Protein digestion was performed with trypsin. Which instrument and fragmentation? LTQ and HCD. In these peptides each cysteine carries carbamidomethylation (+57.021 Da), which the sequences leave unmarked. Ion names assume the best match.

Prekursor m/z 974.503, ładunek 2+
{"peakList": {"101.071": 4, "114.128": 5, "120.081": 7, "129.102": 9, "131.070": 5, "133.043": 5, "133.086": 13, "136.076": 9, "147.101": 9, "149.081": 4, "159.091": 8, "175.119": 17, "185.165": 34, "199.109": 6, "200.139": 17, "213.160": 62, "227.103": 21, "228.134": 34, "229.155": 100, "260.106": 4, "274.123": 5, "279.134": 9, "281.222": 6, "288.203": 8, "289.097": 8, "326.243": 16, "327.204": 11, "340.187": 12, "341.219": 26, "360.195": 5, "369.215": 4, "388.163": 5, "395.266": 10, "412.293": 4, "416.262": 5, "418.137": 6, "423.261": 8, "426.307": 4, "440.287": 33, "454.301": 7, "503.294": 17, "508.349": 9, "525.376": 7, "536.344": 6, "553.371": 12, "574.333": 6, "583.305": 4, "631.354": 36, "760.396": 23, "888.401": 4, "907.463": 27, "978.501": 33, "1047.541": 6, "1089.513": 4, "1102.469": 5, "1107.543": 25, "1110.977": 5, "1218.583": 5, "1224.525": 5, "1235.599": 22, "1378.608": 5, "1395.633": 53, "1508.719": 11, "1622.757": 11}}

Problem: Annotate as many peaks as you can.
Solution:
- y1, 175.119
- y2, 288.203
- y3, 416.262
- y4, 503.294
- y5, 574.333
- y6, 631.354
- y7, 760.396
- y8, 907.463
- y9, 978.501
- y10, 1107.543
- y11, 1235.599
- y12, 1395.633
- y13, 1508.719
- y14, 1622.757
- b2, 213.160
- b3, 326.243
- b4, 440.287
- b5, 553.371
- y11-NH3, 1218.583
- y12-NH3, 1378.608
- b4-NH3, 423.261
- b5-NH3, 536.344
- a2, 185.165
- a4, 412.293
- a5, 525.376
- int(LN-CO), 200.139
- int(LN), 228.134
- int(IC), 274.123
- int(CQ), 289.097
- int(LLN), 341.219
- int(NIC), 388.163
- int(CQE), 418.137
- int(LLNI), 454.301
- immonium Q, 101.071
- immonium F, 120.081
- immonium C(cam), 133.043

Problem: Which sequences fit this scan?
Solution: VLLNICQEAFEGASQLR
Estimated confidence: 99%
Next best: none found

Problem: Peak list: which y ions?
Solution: y1, y2, y3, y4, y5, y6, y7, y8, y9, y10, y11, y12, y13 and y14.

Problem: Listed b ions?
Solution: b2, b3, b4 and b5.

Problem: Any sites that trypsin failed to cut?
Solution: Count: 0.